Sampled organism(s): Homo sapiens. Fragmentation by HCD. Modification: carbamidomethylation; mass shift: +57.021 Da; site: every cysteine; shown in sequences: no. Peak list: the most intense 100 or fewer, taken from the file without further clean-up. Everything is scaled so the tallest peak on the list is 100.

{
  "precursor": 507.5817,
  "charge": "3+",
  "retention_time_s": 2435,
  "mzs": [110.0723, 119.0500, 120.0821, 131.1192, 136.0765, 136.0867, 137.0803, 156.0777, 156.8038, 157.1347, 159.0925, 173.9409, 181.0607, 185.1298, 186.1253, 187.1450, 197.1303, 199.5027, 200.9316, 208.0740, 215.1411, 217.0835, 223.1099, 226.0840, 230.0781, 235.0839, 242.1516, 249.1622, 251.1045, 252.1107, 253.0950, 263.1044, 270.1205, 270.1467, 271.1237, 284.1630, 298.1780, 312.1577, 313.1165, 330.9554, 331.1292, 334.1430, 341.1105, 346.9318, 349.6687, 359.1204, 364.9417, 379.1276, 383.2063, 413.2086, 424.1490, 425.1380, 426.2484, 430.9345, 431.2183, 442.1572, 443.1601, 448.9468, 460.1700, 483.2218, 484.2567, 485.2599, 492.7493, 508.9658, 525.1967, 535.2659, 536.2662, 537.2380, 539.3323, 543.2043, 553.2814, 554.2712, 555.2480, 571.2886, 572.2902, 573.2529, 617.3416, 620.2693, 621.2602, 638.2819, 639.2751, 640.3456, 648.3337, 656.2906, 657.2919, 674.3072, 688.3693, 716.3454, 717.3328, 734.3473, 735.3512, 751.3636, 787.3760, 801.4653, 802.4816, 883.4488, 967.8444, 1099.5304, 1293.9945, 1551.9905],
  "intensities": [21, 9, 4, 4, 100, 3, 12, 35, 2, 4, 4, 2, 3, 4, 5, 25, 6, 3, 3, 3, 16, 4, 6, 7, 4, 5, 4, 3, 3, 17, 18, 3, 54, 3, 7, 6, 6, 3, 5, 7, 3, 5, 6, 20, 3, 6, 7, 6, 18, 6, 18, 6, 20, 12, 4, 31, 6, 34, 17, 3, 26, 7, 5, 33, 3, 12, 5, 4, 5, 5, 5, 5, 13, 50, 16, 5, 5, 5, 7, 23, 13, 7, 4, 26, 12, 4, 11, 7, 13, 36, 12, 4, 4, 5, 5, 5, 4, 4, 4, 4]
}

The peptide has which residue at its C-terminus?
H (histidine).

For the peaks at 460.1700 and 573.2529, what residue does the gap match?
Taking the difference yields 113.0829, in agreement with leucine or isoleucine (L/I), residue mass 113.0841.

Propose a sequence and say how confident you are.
1) ENDTITIYSTINH, high, 99%

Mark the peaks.
110.0723 is immonium H | 136.0765 is immonium Y | 137.0803 is immonium Y M+1 | 156.0777 is y1 | 187.1450 is internal TI-CO | 197.1303 is internal TI-H2O | 215.1411 is internal TI | 217.0835 is internal DT | 223.1099 is internal YS-CO | 226.0840 is b2-H2O | 230.0781 is internal ND | 251.1045 is internal YS | 252.1107 is y2-H2O | 253.0950 is y2-NH3 | 270.1205 is y2 | 271.1237 is y2 M+1 | 331.1292 is a3 | 341.1105 is b3-H2O | 359.1204 is b3 | 383.2063 is y3 | 431.2183 is internal DTIT | 442.1572 is b4-H2O | 443.1601 is b4-H2O M+1 | 460.1700 is b4 | 484.2567 is y4 | 485.2599 is y4 M+1 | 553.2814 is y5-H2O | 555.2480 is b5-H2O | 571.2886 is y5 | 572.2902 is y5 M+1 | 573.2529 is b5 | 656.2906 is b6-H2O | 657.2919 is b6-H2O M+1 | 674.3072 is b6 | 716.3454 is y6-H2O | 717.3328 is y6-NH3 | 734.3473 is y6 | 735.3512 is y6 M+1 | 787.3760 is b7

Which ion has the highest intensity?
m/z 136.0765 represents immonium Y, namely the immonium ion of tyrosine.

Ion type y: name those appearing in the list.
y1, y2, y3, y4, y5 and y6.

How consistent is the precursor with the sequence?
Compared with the calculated m/z (507.5791), the error amounts to +5.1 ppm.

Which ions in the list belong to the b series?
b3, b4, b5, b6 and b7.